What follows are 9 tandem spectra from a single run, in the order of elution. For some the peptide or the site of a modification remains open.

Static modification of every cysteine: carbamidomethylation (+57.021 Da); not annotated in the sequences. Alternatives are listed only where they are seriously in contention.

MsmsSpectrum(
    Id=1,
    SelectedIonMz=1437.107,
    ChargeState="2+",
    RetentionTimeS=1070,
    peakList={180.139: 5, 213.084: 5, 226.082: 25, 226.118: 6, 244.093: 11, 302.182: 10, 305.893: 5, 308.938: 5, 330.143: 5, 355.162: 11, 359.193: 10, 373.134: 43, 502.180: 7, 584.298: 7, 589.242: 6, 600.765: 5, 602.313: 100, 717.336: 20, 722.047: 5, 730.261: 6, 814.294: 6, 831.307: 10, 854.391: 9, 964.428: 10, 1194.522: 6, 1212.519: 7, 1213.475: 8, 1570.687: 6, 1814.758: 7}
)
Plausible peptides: no peptide assigned

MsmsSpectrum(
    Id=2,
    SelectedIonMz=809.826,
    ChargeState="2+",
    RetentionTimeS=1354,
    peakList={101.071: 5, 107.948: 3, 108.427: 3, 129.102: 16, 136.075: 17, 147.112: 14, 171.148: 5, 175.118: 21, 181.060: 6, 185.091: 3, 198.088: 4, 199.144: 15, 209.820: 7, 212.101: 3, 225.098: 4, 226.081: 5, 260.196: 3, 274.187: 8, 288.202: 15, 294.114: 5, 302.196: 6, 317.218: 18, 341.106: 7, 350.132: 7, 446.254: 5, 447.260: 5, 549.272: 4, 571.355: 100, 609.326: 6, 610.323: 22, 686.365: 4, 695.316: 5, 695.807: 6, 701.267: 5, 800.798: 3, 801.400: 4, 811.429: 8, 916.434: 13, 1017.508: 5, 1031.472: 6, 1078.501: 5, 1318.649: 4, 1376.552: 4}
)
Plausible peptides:
- QNDDDDDDDPSVLR (confidence 99%)
Peak identities:
101.071: a1
175.118: y1
185.091: internal PS
225.098: b2-H2O
226.081: b2-NH3
288.202: y2
341.106: b3-NH3
571.355: y5
801.400: y7
916.434: y8
1376.552: y12

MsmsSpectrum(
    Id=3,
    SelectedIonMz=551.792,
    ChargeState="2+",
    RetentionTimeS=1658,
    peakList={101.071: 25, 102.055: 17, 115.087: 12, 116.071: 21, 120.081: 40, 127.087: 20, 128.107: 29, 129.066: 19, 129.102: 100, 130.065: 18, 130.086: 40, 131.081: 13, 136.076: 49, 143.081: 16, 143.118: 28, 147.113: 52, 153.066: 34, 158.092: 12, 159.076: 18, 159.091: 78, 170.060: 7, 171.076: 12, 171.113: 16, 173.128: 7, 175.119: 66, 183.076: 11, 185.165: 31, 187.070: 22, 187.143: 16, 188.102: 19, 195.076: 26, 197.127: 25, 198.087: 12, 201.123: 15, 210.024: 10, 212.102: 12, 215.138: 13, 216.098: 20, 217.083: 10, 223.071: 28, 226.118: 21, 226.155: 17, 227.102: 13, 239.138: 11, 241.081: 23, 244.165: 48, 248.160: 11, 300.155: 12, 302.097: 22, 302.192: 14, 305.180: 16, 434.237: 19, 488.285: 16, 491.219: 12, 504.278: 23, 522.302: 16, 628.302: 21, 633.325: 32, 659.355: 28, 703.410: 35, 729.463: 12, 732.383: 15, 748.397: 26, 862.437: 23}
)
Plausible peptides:
- KEVEELEAR (confidence 35%)
- NTLNPQWTK with an M+1 precursor (confidence 35%)
The evidence is split between these peptides.
Peak identities (top candidate):
102.055: imm(E)
158.092: y1-NH3
175.119: y1
488.285: y4

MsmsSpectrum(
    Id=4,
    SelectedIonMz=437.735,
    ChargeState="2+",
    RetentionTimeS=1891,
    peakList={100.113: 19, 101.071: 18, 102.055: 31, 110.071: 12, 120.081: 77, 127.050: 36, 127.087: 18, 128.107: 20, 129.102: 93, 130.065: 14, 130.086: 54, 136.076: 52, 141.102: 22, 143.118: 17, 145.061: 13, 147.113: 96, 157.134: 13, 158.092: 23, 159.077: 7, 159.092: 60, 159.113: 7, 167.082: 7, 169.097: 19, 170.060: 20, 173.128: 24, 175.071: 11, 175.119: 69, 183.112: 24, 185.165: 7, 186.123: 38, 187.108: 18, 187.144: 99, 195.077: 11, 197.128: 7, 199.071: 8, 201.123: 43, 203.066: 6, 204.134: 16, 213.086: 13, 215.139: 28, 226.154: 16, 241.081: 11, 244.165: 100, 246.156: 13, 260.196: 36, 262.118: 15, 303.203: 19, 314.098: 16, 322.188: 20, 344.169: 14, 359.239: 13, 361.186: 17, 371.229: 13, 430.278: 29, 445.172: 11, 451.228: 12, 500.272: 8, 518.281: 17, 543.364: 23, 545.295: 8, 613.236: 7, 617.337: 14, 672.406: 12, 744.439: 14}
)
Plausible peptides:
- DSELAALR (confidence 85%)
Peak identities:
102.055: imm(E)
158.092: y1-NH3
175.071: a2
175.119: y1
203.066: b2
314.098: b3-H2O
359.239: y3
430.278: y4
543.364: y5
672.406: y6

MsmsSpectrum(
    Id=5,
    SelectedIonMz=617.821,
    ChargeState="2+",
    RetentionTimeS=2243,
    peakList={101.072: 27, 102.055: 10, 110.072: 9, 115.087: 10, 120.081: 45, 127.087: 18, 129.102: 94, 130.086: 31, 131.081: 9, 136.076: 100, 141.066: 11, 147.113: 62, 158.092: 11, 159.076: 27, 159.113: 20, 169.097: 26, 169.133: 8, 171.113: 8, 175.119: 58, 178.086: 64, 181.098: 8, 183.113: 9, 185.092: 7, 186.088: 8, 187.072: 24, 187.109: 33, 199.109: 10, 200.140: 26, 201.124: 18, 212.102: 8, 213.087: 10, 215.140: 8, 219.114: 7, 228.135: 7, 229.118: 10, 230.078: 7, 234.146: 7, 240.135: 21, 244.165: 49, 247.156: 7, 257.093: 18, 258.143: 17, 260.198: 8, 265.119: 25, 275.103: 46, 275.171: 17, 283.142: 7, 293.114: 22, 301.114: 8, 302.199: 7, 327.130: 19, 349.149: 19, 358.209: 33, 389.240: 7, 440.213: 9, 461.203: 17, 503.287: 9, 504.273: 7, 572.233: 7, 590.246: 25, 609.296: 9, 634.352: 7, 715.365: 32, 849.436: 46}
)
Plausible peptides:
- VSAQPTFDEIK (confidence 95%)
Peak identities:
101.072: imm(Q)
102.055: imm(E)
120.081: imm(F)
129.102: y1-H2O
130.086: y1-NH3
147.113: y1
159.113: a2
169.097: b2-H2O
187.109: b2
240.135: b3-H2O
258.143: b3
260.198: y2
389.240: y3
461.203: internal PTFD
504.273: y4
590.246: internal PTFDE
609.296: prec-NH3^2
849.436: y7

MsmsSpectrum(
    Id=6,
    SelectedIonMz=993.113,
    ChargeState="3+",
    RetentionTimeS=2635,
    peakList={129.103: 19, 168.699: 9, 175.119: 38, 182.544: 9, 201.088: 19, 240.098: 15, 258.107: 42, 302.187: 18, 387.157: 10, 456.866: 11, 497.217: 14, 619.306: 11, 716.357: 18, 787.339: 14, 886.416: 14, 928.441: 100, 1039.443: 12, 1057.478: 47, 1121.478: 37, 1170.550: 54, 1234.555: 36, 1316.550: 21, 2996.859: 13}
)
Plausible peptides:
- KIDSNDNVDDAEQEAVIEPDEM(ox)VTER (confidence 60%)
Peak identities:
175.119: y1
716.357: y6-CH4SO
787.339: b14^2
886.416: b8
1057.478: y9-CH4SO
1121.478: y9
1234.555: y10
1316.550: b12

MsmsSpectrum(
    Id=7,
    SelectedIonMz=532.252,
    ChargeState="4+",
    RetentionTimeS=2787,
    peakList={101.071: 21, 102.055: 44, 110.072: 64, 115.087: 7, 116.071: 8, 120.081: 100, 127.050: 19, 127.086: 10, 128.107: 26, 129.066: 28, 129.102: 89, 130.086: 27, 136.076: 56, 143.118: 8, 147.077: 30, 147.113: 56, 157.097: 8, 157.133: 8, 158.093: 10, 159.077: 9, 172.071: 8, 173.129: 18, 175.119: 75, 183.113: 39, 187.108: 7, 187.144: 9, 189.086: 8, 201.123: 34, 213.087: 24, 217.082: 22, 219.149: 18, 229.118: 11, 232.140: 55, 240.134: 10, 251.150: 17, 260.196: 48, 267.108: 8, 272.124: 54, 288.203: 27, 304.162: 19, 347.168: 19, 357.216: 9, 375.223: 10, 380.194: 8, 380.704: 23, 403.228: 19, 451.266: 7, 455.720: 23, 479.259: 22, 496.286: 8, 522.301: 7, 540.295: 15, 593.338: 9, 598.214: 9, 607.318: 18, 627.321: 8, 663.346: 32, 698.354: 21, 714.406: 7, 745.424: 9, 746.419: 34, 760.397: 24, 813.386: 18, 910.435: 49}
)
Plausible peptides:
- SSTDDEHVVFVPDASHLDR (confidence 90%)
Peak identities:
102.055: imm(E)
110.072: imm(H)
120.081: imm(F)
147.077: a2
158.093: y1-NH3
175.119: y1
403.228: y3
455.720: y8^2
540.295: y4
627.321: y5
698.354: y6
813.386: y7
910.435: y8

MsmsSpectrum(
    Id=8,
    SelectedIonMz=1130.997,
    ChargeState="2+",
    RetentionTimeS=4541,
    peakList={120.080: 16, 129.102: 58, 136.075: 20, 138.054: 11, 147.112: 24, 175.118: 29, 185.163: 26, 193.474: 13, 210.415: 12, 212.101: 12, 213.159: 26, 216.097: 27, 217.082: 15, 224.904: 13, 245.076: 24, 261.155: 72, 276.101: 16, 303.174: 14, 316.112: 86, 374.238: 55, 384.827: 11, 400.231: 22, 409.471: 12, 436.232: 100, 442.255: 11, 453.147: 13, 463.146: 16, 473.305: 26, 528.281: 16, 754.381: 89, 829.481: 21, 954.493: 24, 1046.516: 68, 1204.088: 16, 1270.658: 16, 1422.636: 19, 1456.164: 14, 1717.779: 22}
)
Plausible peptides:
- DEAM(ox)QTFYDDAEGDALVLNK (confidence 90%)
Peak identities:
120.080: imm(F)
129.102: y1-H2O
136.075: imm(Y)
147.112: y1
217.082: a2
245.076: b2
261.155: y2
316.112: b3
374.238: y3
463.146: b4
473.305: y4
829.481: y8

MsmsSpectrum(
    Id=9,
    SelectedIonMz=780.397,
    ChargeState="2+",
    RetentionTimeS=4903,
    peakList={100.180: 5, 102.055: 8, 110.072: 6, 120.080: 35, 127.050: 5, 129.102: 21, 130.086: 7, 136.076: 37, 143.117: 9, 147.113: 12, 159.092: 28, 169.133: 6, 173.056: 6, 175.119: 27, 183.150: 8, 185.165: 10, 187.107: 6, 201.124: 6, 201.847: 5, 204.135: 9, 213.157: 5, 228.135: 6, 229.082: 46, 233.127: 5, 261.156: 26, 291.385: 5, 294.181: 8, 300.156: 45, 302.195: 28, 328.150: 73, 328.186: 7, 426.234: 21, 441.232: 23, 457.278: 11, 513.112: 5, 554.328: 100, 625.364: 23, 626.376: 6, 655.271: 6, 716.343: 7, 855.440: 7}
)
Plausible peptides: no reliable match

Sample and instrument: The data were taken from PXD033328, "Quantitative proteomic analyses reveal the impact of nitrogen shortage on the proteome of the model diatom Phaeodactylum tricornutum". Sample from Phaeodactylum tricornutum. 20 µg protein stacked in NuPAGE gel, in-gel trypsin digestion, tip-based strong cation exchange into 4 fractions, C18 desalting; nanoLC (Reprosil C18, 140 min gradient) on Q Exactive HF, data-dependent MS/MS. Recorded for this sample: strain: Pt1 CCMP2561; material: cells; time: 7 days. Protease for the digest: trypsin. The instrument in this experiment was Q Exactive HF; ions were fragmented by HCD.